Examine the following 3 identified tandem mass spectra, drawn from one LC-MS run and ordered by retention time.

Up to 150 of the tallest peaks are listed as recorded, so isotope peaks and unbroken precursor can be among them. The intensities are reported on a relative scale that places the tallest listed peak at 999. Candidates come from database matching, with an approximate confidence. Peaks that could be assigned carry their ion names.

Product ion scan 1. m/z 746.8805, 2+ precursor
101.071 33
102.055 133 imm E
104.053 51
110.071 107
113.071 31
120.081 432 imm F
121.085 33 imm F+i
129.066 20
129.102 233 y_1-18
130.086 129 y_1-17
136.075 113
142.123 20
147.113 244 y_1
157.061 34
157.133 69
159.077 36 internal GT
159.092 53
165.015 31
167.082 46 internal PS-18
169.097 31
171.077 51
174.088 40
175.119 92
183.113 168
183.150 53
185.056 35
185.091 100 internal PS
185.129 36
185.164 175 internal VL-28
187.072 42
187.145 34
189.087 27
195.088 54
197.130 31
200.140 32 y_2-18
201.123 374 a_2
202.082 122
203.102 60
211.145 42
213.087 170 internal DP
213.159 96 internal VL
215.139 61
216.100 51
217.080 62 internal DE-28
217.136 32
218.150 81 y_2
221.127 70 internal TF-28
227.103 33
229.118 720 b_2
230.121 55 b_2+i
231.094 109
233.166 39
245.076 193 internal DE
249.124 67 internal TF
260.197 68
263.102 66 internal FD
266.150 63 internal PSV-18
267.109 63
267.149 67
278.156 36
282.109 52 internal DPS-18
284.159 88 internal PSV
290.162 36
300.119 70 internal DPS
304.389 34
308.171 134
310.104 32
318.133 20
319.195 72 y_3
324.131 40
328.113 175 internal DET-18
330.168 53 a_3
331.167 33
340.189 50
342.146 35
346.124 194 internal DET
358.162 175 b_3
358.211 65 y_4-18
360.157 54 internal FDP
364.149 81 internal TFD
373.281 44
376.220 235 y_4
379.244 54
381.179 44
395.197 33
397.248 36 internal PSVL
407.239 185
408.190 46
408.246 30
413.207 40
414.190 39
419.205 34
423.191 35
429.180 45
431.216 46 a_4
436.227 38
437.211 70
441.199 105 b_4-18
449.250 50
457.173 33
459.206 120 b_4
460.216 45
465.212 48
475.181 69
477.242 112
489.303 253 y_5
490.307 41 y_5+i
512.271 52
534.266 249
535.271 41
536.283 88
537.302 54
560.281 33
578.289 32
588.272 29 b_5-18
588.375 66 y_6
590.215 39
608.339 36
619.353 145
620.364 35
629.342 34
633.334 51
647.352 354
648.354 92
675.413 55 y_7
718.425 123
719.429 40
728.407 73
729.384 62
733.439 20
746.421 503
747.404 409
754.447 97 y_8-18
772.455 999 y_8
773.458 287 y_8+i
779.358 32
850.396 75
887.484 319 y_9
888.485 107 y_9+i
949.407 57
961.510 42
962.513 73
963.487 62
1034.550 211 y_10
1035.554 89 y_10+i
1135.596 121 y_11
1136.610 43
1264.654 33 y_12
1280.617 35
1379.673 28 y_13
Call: LDETFDPSVLGTAK, probability 99%
Backbone bonds with an ion: 13 of 13 | Measured neutral mass: 1491.746 Da

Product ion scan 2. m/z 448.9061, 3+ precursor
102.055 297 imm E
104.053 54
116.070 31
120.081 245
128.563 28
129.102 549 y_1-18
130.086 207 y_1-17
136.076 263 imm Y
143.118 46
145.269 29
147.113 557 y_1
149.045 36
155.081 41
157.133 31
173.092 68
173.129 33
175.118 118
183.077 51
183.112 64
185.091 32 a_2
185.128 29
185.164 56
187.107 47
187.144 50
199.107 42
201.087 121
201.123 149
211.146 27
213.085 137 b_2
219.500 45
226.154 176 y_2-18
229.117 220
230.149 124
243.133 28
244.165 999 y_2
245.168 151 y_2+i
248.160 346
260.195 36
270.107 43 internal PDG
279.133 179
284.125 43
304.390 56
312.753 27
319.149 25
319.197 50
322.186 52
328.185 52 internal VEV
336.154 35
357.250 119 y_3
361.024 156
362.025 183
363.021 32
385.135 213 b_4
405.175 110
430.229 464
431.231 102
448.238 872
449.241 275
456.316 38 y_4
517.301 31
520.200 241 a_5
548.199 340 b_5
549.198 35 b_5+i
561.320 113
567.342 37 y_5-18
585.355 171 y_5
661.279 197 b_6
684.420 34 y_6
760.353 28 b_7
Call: DPDGYLVEVLPK, probability 99%
Backbone bonds with an ion: 9 of 11 | Measured neutral mass: 1343.696 Da

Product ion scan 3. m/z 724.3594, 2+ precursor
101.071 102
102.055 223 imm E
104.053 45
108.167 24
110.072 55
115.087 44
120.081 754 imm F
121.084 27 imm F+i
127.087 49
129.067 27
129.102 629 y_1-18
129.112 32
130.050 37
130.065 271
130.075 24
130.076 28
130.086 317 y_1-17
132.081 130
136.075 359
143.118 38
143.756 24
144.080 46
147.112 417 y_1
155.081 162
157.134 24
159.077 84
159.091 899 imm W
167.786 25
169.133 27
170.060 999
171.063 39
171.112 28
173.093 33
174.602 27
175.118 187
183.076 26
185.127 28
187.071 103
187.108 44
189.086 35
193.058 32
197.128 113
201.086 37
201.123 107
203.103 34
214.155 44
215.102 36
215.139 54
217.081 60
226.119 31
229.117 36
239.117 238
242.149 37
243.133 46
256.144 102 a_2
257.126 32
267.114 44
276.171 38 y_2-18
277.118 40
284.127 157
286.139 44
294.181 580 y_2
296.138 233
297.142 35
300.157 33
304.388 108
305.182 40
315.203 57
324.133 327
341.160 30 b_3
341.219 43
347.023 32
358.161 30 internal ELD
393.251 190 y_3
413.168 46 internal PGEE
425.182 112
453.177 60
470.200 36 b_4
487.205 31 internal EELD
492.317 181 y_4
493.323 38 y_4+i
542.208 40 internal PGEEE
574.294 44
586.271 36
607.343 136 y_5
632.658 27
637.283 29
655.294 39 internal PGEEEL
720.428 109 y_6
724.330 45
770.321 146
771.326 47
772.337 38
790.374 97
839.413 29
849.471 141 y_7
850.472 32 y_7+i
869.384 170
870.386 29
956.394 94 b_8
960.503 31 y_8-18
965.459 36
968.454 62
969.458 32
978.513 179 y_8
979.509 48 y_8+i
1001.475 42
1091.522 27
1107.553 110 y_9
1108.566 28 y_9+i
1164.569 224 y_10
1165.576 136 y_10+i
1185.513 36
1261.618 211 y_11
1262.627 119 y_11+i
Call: WPGEEELDVVFK, probability 99%
Backbone bonds with an ion: 11 of 11 | Measured neutral mass: 1446.704 Da

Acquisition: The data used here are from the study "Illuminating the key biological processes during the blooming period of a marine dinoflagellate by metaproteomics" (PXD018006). The analysed material came from Prorocentrum donghaiense. Trypsin digestion, Strata-X C18 desalting, high-pH reversed-phase fractionation into 10 fractions, each analysed twice by nano-LC-MS/MS on a Q Exactive HF, data-dependent top-30 acquisition, label-free. Conditions of this sample: material: cells (field phytoplankton); setting: coastal sea, dinoflagellate bloom area; extract: tryptic peptides, high-pH reversed-phase fraction. The digest was prepared with trypsin. Spectra were recorded on Q Exactive HF using HCD fragmentation.